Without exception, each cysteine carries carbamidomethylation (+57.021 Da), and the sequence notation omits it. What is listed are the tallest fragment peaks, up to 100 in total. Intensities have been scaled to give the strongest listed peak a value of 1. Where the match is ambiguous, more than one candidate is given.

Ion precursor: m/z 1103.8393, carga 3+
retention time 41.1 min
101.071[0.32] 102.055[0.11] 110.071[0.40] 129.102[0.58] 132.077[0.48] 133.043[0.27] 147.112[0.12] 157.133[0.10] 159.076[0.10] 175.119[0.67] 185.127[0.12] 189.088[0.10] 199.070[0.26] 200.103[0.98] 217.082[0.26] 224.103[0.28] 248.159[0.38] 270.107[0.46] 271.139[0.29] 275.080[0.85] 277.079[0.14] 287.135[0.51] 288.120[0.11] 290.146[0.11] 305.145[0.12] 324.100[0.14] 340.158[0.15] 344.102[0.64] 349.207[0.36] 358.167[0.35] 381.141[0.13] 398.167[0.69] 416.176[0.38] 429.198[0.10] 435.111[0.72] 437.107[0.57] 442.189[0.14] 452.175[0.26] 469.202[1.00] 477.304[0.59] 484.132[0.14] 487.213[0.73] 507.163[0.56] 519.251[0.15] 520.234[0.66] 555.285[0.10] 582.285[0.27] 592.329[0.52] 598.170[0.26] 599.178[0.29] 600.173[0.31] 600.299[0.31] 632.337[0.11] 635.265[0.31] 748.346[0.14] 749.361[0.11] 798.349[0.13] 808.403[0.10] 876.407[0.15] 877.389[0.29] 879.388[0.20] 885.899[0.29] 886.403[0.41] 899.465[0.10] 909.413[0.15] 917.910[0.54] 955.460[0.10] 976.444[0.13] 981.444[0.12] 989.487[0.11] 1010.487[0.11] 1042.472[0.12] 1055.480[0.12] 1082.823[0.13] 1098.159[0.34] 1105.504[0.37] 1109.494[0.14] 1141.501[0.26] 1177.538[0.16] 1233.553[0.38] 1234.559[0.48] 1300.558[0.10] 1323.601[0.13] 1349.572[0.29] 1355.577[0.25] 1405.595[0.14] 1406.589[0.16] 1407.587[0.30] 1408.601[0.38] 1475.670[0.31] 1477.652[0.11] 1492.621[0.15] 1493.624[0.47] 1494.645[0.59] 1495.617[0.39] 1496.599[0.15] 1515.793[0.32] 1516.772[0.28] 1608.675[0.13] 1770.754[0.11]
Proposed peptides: {"ESAQAIEDLAGFKDPAAGHTEESM(ox)TDDKTTK": "confident"}
Mods: oxidation on M24; Formula: C137H217N37O56S; Error: -0.9 ppm; Matched intensity: 40%; Protein match: Proliferation marker protein Ki-67 (MKI67, P46013); Organism: Homo sapiens; Observed mass: 3308.496 Da; Order not shown by the fragments: E1-S2, E7-A10, G11-D14, P15-A17, G18-T20, S23-M24, T25-D26
Assignments:
101.07 imm. Q
102.06 a1
110.07 imm. H
129.10 y1-18
147.11 y1
189.09 a2
199.07 b2-18
200.10 internal-AAG
217.08 b2
248.16 y2
270.11 b3-18
271.14 internal-AQA
287.14 internal-SAQ
288.12 b3
349.21 y3
398.17 b4-18
416.18 b4
429.20 internal-AIED
469.20 b5-18
477.30 y4
487.21 b5
582.29 b6-18
592.33 y5
600.30 b6
798.35 y14^2+
808.40 y7
917.91 y17^2+
1010.49 b10-18
1042.47 y9
1098.16 precursor-17^3+
1141.50 y21^2+
1300.56 y11
1408.60 b27-17^2+

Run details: The origin of the sample is Homo sapiens. Sample conditions: strain: HEK293T; material: nuclear extract pull-down; extract: mononucleosome pull-down, in-gel digest; bait: H2AK119ub1 mononucleosome and unmodified H2A mononucleosome mixed. Proteolysis was carried out with trypsin. The mass spectrometer used was Q Exactive, with HCD as the fragmentation method.